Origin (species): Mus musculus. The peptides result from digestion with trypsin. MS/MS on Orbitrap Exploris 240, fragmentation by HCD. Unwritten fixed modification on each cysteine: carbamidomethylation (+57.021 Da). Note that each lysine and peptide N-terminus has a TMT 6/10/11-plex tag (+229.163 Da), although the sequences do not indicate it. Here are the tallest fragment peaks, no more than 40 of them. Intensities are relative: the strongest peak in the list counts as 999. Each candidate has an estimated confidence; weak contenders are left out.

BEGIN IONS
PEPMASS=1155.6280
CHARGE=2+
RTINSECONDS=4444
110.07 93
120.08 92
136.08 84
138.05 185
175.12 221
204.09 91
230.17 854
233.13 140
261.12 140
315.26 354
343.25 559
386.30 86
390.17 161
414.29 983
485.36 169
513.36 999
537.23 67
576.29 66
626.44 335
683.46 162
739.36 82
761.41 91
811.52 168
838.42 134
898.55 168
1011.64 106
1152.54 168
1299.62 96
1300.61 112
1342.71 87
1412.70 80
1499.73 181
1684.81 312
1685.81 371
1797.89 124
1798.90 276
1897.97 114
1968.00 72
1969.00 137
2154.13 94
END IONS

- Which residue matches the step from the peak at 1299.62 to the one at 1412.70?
  It works out to 113.08, which fits leucine or isoleucine (L/I) (residue mass 113.08).

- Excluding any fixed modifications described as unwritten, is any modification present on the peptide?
  Negative.

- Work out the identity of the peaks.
  175.12 is y1 | 576.29 is y4 | 739.36 is y5 | 838.42 is y6 | 1152.54 is y9 | 1299.62 is y10 | 1412.70 is y11 | 1499.73 is y12 | 1684.81 is y14 | 1797.89 is y15 | 1968.00 is y17 | 343.25 is b1 | 414.29 is b2 | 513.36 is b3 | 626.44 is b4 | 683.46 is b5 | 811.52 is b6 | 898.55 is b7 | 1011.64 is b8 | 315.26 is a1 | 386.30 is a2 | 485.36 is a3 | 120.08 is imm F | 136.08 is imm Y | 230.17 is intact tag | 1300.61 is y10 isotope | 1685.81 is y14 isotope | 1969.00 is y17 isotope

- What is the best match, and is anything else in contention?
  IAVIGQSLFGQEVYCQLR
Reliability: confident, 99%

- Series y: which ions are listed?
  y1, y4, y5, y6, y9, y10, y11, y12, y14, y15 and y17.